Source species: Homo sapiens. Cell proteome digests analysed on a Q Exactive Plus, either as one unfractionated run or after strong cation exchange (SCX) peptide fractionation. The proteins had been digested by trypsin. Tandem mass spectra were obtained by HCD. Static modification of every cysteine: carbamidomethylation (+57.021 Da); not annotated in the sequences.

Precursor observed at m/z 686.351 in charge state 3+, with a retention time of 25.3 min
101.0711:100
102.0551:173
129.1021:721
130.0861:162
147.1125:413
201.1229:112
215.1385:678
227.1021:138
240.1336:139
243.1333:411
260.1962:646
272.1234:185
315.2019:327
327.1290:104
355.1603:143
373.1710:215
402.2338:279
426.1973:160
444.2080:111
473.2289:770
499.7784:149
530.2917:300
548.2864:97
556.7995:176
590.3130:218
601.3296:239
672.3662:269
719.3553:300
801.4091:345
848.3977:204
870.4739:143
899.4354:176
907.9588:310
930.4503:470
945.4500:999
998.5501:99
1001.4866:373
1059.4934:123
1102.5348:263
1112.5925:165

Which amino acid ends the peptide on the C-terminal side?
Lysine, written K.

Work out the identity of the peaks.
[(147.1125, "y1"), (260.1962, "y2"), (590.3130, "y5"), (719.3553, "y6"), (848.3977, "y7"), (945.4500, "y8"), (473.2289, "y8^2+"), (1059.4934, "y9"), (907.9588, "y15^2+"), (243.1333, "b2"), (998.5501, "b8"), (499.7784, "b8^2+"), (1112.5925, "b9"), (556.7995, "b9^2+"), (899.4354, "b15^2+"), (129.1021, "y1-H2O"), (130.0861, "y1-NH3"), (548.2864, "b9-NH3^2+"), (215.1385, "a2"), (227.1021, "int. PE"), (444.2080, "int. SQDI"), (101.0711, "immonium Q"), (102.0551, "immonium E")]

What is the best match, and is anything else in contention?
LEKEKLEQNPEESQDIK
Estimated probability: 0.99